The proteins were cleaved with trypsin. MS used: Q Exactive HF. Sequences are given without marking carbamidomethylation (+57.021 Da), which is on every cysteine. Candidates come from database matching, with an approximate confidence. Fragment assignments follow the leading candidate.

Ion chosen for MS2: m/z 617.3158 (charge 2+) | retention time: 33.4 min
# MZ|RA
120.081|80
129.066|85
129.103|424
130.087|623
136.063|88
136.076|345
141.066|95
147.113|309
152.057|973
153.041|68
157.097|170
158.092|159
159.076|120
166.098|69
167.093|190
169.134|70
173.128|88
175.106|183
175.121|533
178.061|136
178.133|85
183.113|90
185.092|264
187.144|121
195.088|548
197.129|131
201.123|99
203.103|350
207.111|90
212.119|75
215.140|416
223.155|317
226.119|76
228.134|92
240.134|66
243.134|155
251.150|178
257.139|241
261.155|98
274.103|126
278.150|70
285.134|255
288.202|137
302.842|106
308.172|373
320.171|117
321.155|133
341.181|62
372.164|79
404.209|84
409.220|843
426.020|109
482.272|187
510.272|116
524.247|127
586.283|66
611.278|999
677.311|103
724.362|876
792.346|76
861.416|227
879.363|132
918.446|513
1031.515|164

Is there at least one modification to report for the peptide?
None.

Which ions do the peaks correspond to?
175.121 = y1; 409.220 = y3; 524.247 = y4; 611.278 = y5; 724.362 = y6; 861.416 = y7; 918.446 = y8; 1031.515 = y9; 203.103 = b2; 510.272 = b5; 158.092 = y1-NH3; 320.171 = y2-H2O; 321.155 = y2-NH3; 185.092 = b2-H2O; 404.209 = b8-H2O 2+; 175.106 = a2; 482.272 = a5; 167.093 = GH-CO internal; 173.128 = IS-CO internal; 183.113 = IS-H2O internal; 187.144 = TL-CO internal; 195.088 = GH internal; 197.129 = TL-H2O internal; 201.123 = IS internal; 215.140 = TL internal; 223.155 = HI-CO internal; 251.150 = HI internal; 274.103 = SDA internal; 308.172 = LGH internal; 136.076 = immonium Y

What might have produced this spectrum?
TTLGHISDAYR (very high)

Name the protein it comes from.
Glutathione-regulated potassium-efflux system ancillary protein KefG (kefG, B4EYX0, Proteus mirabilis), residues 161 to 171.